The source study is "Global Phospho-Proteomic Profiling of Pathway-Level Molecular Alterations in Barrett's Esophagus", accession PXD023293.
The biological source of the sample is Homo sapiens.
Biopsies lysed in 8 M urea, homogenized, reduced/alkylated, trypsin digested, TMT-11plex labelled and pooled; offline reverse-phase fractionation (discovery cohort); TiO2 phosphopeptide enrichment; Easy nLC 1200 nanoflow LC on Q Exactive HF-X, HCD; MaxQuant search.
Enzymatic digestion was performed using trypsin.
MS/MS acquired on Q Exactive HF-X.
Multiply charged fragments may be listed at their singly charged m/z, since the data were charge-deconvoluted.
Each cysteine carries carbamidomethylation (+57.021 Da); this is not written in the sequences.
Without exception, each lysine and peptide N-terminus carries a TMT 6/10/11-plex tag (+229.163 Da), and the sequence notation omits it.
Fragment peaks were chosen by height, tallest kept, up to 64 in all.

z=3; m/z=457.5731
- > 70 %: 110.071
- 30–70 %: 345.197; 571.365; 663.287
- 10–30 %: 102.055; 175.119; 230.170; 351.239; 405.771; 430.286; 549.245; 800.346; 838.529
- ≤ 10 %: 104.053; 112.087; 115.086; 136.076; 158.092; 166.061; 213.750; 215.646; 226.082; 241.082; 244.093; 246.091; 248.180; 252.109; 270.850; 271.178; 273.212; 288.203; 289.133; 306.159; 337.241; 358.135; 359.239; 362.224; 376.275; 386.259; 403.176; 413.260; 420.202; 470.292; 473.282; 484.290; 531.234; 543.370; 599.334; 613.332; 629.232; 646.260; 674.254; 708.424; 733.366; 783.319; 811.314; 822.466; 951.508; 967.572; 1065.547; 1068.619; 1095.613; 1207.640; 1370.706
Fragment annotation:
  175.12 y1
  306.16 y2
  420.20 y3
  549.25 y4
  663.29 y5
  800.35 y6
  345.20 b1
  571.37 b3
  708.42 b4
  822.47 b5
  951.51 b6
  1065.55 b7
  158.09 y1-NH3
  289.13 y2-NH3
  403.18 y3-NH3
  531.23 y4-H2O
  646.26 y5-NH3
  783.32 y6-NH3
  430.29 a2
  543.37 a3
  1370.71 parent
  226.08 internal NE-H2O
  244.09 internal NE
  246.09 internal NM
  252.11 internal HN
  358.14 internal NEN
  102.06 immonium E
  104.05 immonium M
  110.07 immonium H
  112.09 immonium R-NH3
  230.17 whole tag
Candidate: DIIHNENMR (firm)
Modifications: only the fixed ones
Molecular formula: C54[13C]4H96N17[15N]O18S
Mass error: -0.0 ppm
Share of listed intensity explained: 74%
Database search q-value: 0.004
Protein match: Ezrin (EZR, P15311)
Residues: 551-559
Cleavage: one end was not made by the enzyme